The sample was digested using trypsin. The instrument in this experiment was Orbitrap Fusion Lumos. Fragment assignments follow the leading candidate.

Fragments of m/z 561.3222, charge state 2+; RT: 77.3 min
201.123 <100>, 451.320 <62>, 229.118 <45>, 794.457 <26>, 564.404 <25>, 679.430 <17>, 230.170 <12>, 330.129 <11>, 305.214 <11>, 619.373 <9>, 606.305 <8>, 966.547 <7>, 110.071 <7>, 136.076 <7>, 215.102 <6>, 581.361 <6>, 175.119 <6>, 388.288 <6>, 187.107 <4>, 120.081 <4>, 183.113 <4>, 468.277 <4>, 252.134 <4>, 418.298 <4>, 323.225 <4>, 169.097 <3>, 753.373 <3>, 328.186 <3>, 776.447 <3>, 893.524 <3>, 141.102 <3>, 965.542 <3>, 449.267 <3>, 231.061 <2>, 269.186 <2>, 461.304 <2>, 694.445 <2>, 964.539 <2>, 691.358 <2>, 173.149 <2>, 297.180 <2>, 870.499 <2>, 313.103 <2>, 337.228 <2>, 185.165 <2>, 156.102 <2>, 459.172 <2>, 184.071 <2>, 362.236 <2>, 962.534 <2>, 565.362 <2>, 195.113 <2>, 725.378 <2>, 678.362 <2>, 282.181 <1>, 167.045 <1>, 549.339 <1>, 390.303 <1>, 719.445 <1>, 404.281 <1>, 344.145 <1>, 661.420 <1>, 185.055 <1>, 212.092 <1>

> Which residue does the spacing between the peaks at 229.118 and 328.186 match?
The separation is 99.068, consistent with valine (V) at residue mass 99.068.

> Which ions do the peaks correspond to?
451.320 is y1, 564.404 is y2, 679.430 is y3, 794.457 is y4, 893.524 is y5, 229.118 is b2, 328.186 is b3, 661.420 is y3-H2O, 776.447 is y4-H2O, 201.123 is a2, 187.107 is int(VD-CO), 215.102 is int(VD), 231.061 is int(DD), 330.129 is int(VDD), 344.145 is int(DDL), 305.214 is cleaved tag

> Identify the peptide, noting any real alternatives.
DLVDDLK[+304.2071]
Chance of being right: 98%
Could also be: nothing close